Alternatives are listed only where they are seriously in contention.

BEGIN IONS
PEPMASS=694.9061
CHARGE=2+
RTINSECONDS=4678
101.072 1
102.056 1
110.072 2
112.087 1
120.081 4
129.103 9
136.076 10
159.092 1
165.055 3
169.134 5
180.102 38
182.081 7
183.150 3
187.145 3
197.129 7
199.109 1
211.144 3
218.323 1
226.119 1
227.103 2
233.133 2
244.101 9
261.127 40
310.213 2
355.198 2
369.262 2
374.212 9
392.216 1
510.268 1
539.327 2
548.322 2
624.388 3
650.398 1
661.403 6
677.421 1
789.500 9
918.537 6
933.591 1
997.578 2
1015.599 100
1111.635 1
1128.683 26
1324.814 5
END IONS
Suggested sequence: LM(ox)LPEKLRPLY [99%]
PTMs: oxidation on M2; Monoisotopic mass: 1387.7897 Da; Bond coverage: 8 of 10; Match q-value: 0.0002; Organism: Homo sapiens; Neutral mass: 1387.798 Da; Order not shown by the fragments: L1-M2, P9-L10
Ion assignments: [(102.056, "imm E"), (112.087, "imm R-NH3"), (136.076, "imm Y"), (182.081, "y1"), (183.150, "int. LP-CO"), (197.129, "b2-CH4SO"), (199.109, "int. PE-CO"), (211.144, "int. LP"), (227.103, "int. PE"), (233.133, "a2"), (261.127, "b2"), (310.213, "b3-CH4SO"), (355.198, "int. PEK"), (374.212, "b3"), (392.216, "y3"), (548.322, "y4"), (624.388, "int. PEKLR"), (661.403, "y5"), (789.500, "y6"), (918.537, "y7"), (933.591, "b8-CH4SO"), (997.578, "b8"), (1015.599, "y8"), (1128.683, "y9")]

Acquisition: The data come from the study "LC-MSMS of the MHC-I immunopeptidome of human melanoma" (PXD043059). The sample was taken from Homo sapiens. Sample conditions: extract: MHC class I immunoprecipitated peptides. There was no protease digestion in this experiment. The instrument was orbitrap.